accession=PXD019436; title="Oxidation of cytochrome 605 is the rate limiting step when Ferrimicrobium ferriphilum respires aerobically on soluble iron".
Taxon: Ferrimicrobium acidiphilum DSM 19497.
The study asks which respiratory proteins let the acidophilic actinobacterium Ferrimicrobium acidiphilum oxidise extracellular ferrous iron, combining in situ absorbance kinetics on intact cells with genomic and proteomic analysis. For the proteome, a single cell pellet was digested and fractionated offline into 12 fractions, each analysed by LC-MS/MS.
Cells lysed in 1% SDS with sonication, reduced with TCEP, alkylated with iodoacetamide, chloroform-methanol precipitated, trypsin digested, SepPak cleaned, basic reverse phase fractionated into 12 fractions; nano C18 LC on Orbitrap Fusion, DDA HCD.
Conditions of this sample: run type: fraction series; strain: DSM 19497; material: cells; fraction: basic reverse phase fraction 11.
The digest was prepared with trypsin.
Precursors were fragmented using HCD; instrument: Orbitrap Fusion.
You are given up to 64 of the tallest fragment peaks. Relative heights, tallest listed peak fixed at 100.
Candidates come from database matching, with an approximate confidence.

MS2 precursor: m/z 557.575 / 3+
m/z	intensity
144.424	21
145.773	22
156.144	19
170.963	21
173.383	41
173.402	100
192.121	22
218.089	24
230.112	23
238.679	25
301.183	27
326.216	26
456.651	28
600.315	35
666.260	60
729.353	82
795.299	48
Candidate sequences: {"RTIDNEFESDEC(cam)R": "probable, 90%"}
Mods: carbamidomethylation on C12
Calculated mass: 1669.7002 Da
Bonds covered: 4 of 12
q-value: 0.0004
From protein: Anti-sigma factor RshA (rshA, A0A0D8FVJ3)
Protein positions: 5-17
Species: Ferrimicrobium acidiphilum
Order taken from the database: R1-N5, S9-R13
Marked peaks:
666.26	y5+
795.30	y6+ +E
600.32	b5+
729.35	b6+ +E